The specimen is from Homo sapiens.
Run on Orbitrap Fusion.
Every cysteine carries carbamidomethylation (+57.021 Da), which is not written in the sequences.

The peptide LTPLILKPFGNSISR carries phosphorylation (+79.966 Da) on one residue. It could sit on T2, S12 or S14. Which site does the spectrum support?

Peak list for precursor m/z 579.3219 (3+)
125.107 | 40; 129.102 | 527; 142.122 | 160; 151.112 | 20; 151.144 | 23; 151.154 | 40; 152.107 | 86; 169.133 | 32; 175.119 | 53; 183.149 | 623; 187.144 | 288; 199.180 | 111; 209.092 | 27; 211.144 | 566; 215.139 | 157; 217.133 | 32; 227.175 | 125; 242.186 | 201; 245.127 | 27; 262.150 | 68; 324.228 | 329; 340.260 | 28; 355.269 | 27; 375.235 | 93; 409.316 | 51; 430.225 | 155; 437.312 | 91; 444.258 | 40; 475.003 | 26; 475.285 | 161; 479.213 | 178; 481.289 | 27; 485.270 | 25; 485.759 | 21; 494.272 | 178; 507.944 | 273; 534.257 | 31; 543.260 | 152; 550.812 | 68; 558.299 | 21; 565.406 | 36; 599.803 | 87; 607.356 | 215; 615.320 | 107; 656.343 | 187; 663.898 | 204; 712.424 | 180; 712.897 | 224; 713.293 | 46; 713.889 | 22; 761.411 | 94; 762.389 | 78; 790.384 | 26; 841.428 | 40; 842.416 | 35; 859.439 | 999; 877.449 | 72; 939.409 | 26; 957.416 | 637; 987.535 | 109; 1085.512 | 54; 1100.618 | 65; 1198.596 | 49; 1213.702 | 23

Site = S12; peptide = LTPLILKPFGNS[Phospho]ISR. y2 at 262.150 and y3 at 375.235 can be matched with the modification on S12, but not with it on S14. y8^2 at 479.213, y11^2 at 656.343 and y8 at 957.416 can be matched with the modification on S12, but not with it on T2.

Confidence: confident
Identified fragments:
175.119	y1
262.150	y2
375.235	y3
713.293	y6
957.416	y8
479.213	y8^2
1085.512	y9
543.260	y9^2
1198.596	y10
599.803	y10^2
656.343	y11^2
761.411	y13^2
507.944	y13^3
215.139	b2
245.127	y2-NH3
444.258	y4-H3PO4
558.299	y5-H3PO4
615.320	y6-H3PO4
762.389	y7-H3PO4
859.439	y8-H3PO4
939.409	y8-H2O
430.225	y8-H3PO4^2
987.535	y9-H3PO4
494.272	y9-H3PO4^2
534.257	y9-H2O^2
1100.618	y10-H3PO4
550.812	y10-H3PO4^2
1213.702	y11-H3PO4
607.356	y11-H3PO4^2
663.898	y12-H3PO4^2
712.424	y13-H3PO4^2
187.144	a2
183.149	internal PL-CO
199.180	internal LI-CO
211.144	internal PL
227.175	internal LI
242.186	internal LK
324.228	internal PLI
340.260	internal LIL
355.269	internal ILK
437.312	internal PLIL
565.406	internal PLILK